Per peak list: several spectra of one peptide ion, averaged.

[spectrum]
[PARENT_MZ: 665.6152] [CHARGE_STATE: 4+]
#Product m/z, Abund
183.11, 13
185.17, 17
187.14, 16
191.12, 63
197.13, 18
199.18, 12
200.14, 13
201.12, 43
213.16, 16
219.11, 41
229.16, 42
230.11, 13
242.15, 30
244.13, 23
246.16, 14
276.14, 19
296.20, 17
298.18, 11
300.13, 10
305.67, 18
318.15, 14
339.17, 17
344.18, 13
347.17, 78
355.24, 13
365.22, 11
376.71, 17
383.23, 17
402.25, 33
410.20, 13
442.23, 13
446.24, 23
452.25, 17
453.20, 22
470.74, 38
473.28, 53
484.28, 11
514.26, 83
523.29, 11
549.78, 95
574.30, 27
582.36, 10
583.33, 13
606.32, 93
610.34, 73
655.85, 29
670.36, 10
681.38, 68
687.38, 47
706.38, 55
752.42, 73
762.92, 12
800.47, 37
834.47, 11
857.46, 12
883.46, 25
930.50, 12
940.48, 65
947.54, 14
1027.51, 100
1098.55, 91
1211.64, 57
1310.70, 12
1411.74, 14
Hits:
  AFQVGALIFSTITVLASGMAAHAGVAR: 99%
Modified residues: none
Monoisotopic mass: 2658.4316 Da
Share of listed intensity explained: 82%
Residues the ladder does not order: A1-F2, G5-A6, S10-T11, G24-V25, A26-R27
Explained peaks:
246.16,y2
402.25,y4
473.28,y5
610.34,y6
305.67,y6 2+
681.38,y7
752.42,y8
376.71,y8 2+
883.46,y9
442.23,y9 2+
940.48,y10
470.74,y10 2+
1027.51,y11
514.26,y11 2+
1098.55,y12
549.78,y12 2+
1211.64,y13
606.32,y13 2+
1310.70,y14
655.85,y14 2+
1411.74,y15
706.38,y15 2+
762.92,y16 2+
930.50,y19 2+
219.11,b2
347.17,b3
446.24,b4
574.30,b6
687.38,b7
800.47,b8
947.54,b9
670.36,b7-NH3
191.12,a2
183.11,internal TV-H2O
185.17,internal VL-CO
201.12,internal TV
213.16,internal VL
242.15,internal GAL
276.14,internal FQ
355.24,internal GALI

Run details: Source organism: Escherichia coli. The method of fragmentation was HCD.